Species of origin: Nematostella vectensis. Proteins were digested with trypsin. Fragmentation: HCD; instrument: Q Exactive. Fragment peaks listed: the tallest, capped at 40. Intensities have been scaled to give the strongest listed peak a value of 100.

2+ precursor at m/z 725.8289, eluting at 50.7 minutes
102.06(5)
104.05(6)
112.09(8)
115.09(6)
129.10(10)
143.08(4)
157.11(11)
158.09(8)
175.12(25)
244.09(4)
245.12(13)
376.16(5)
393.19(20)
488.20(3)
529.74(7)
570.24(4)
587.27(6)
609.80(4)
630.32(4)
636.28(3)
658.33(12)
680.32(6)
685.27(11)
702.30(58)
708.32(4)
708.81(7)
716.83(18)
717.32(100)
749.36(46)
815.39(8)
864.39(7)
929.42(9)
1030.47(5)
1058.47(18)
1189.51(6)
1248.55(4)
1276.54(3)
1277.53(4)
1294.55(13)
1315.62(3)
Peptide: RGC(+57.02)NVDINEMSR
Estimated probability: 99%
PTMs: carbamidomethylation on C3 | Explained intensity: 87% | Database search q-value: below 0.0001 | Protein match: Coronin (NEMVEDRAFT_v1g12130, A7SAI2) | Residues: 320-331 | Organism: Nematostella vectensis | Precursor neutral mass: 1449.643 Da
Interpreted peaks: 102.06 E immonium; 104.05 M immonium; 112.09 R-17 immonium; 157.11 y1-18; 158.09 y1-17; 175.12 y1; 244.09 internal NE; 245.12 y2-17; 376.16 y3-17; 393.19 y3; 488.20 b4; 529.74 b9^2+; 570.24 b5-17; 587.27 b5; 636.28 y5; 685.27 b6-17; 702.30 b6; 716.83 precursor-18^2+; 717.32 precursor-17^2+; 749.36 y6; 815.39 b7; 864.39 y7; 929.42 b8; 1030.47 a9; 1058.47 b9; 1189.51 b10; 1276.54 b11; 1277.53 y11-17; 1294.55 y11